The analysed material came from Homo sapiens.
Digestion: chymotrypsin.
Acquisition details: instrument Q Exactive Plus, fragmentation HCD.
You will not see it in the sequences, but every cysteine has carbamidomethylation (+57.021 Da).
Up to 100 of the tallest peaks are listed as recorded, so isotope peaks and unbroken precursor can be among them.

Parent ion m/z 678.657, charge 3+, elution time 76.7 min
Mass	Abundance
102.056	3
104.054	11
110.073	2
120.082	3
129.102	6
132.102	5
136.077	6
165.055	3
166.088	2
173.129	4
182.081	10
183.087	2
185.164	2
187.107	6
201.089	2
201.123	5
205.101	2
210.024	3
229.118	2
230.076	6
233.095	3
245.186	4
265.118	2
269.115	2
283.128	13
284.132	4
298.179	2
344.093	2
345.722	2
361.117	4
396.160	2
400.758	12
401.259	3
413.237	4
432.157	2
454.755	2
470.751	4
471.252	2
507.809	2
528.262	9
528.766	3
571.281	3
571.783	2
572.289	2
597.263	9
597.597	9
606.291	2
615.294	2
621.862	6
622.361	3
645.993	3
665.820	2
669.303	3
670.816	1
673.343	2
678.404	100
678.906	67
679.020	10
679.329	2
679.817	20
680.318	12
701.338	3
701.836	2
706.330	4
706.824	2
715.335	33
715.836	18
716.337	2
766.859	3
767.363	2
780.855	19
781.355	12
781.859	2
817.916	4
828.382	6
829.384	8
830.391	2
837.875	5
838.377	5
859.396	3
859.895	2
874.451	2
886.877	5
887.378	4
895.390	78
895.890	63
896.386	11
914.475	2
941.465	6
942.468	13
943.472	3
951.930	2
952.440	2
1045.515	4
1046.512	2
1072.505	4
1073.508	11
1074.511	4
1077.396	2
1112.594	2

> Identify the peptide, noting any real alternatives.
  RILGRNDDDSSEAMNDIL: very high

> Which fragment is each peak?
104.054 = immonium M; 132.102 = y1; 230.076 = internal-ND; 245.186 = y2; 361.117 = internal-MND; 413.237 = b7^2+; 470.751 = b8^2+; 471.252 = b8^2+ M+1; 528.262 = b9^2+; 528.766 = b9^2+ M+1; 606.291 = b11-H2O^2+; 615.294 = b11^2+; 670.816 = b12-H2O^2+; 706.330 = b13-H2O^2+; 715.335 = b13^2+; 715.836 = b13^2+ M+1; 716.337 = b13^2+ M+2; 780.855 = b14^2+; 781.355 = b14^2+ M+1; 781.859 = b14^2+ M+2; 837.875 = b15^2+; 838.377 = b15^2+ M+1; 886.877 = b16-NH3^2+; 887.378 = b16-NH3^2+ M+1; 895.390 = b16^2+; 895.890 = b16^2+ M+1; 896.386 = b16^2+ M+2; 951.930 = b17^2+
Likely also present: DLRADQELMTY (2+, m/z 677.82): 182.081 = y1; 229.118 = b2; 283.128 = y2; 571.281 = b5; 828.382 = b7; 941.465 = b8; 1072.505 = b9